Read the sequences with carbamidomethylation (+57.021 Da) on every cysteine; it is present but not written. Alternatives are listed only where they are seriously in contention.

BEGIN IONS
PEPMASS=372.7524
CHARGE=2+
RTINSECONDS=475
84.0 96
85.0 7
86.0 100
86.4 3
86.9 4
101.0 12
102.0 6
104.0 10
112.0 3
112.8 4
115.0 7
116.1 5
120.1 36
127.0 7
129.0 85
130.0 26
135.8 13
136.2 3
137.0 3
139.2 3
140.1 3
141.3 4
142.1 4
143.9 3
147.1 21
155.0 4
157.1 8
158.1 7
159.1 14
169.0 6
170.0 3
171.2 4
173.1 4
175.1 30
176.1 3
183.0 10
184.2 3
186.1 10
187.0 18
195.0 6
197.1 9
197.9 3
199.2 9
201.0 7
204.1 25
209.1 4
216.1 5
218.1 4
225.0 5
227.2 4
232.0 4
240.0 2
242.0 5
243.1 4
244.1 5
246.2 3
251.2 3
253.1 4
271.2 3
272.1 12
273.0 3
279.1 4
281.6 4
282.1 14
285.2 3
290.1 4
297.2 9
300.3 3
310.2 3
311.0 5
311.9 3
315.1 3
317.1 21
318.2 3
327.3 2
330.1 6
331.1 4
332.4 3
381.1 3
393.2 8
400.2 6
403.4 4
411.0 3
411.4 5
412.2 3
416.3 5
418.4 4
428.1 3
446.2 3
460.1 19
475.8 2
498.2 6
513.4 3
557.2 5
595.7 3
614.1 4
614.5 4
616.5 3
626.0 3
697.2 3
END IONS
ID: KLSVLGK 70%; or KISVLGK 30%
What each peak is, assuming the first: 86.0 imm. L/I | 101.0 a1 | 129.0 y1-H2O | 147.1 y1 | 186.1 y2-H2O | 187.0 y2-NH3 | 204.1 y2 | 225.0 b2-NH3 | 317.1 y3 | 416.3 y4

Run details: Taxonomy: Homo sapiens. Sample details: strain: U2OS; material: cell lysate immunoprecipitate; treatment: neocarzinostatin; time: 30 min; antibody: S2P-RNAPII; extract: immunoprecipitation, on-bead digestion. Enzymatic digestion was performed using trypsin. Instrument: Orbitrap Fusion Lumos, HCD. MS2 resolution: low (0.5 m/z tolerance).